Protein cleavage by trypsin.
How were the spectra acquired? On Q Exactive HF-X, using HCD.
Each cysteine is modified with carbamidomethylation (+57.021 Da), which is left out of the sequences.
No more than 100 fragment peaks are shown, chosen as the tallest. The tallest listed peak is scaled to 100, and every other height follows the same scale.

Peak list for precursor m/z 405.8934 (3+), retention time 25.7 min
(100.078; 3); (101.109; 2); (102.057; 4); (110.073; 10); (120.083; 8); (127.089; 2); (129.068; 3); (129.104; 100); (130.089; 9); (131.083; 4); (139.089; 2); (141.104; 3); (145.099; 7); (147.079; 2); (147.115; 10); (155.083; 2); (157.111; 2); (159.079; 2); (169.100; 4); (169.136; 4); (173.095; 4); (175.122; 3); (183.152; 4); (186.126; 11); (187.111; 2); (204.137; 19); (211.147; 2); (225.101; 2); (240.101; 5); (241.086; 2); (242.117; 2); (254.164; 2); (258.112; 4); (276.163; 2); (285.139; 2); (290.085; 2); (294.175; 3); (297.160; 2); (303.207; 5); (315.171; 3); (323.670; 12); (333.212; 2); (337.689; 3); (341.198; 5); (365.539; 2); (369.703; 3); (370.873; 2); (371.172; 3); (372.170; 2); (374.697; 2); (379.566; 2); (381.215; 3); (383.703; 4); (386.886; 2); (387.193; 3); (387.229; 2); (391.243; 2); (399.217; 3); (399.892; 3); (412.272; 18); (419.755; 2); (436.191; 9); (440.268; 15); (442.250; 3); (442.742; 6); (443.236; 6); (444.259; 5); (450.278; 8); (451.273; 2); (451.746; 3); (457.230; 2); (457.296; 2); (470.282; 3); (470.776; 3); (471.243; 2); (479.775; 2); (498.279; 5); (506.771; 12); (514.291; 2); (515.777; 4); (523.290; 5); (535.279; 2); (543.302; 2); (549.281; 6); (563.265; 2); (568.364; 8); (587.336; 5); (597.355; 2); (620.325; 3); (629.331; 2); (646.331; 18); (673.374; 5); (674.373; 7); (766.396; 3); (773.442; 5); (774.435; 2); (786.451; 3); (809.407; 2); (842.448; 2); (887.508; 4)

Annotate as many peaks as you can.
147.12 y1; 204.14 y2; 303.21 y3; 450.28 y4; 587.34 y5; 294.18 y5++; 674.37 y6; 337.69 y6++; 773.44 y7; 387.23 y7++; 515.78 y9++; 386.89 y10+++; 186.13 b2; 315.17 b3; 443.24 b4; 629.33 b6; 766.40 b7; 383.70 b7++; 506.77 b9++; 535.28 b10++; 129.10 y1-H2O; 130.09 y1-NH3; 187.11 y2-NH3; 442.25 y8-H2O++; 442.74 y8-NH3++; 169.10 b2-NH3; 297.16 b3-H2O; 374.70 b7-H2O++; 399.89 p-H2O+++; 372.17 int(SHF); 471.24 int(VSHF); 101.11 immonium K; 102.06 immonium E; 110.07 immonium H; 120.08 immonium F

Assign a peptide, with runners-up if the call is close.
GKEQVSHFVGK (0.99)